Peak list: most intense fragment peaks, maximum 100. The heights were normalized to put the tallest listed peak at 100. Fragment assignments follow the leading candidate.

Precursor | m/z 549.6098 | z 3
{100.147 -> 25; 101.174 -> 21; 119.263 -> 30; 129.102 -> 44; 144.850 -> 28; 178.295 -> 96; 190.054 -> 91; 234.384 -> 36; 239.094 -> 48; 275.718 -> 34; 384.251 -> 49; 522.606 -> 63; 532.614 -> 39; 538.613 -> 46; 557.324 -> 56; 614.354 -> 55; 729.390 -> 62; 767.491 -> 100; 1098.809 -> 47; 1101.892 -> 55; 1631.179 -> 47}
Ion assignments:
190.054: b1+
384.251: y7++
557.324: y11++
729.390: y14++
767.491: y7+
Top candidate: [Acetyl]-M[Oxidation]TENSTSAPAAKPKR (confidence 0.90)
Mods: acetylation on the N-terminus and oxidation on M1
Formula: C67H115N21O25S
Monoisotopic mass: 1645.8094 Da
Neutral mass: 1645.808 Da
Order taken from the database: T2-N4, S5-A8, P9-R15

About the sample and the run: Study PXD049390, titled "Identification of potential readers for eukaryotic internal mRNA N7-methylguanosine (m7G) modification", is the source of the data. Sample species: Homo sapiens. The sample: strain: HepG2; material: cell lysate; extract: biotinylated RNA probe streptavidin pull-down; fraction: gel band 07. The proteins had been digested by trypsin. The mass spectrometer was Orbitrap Fusion Lumos.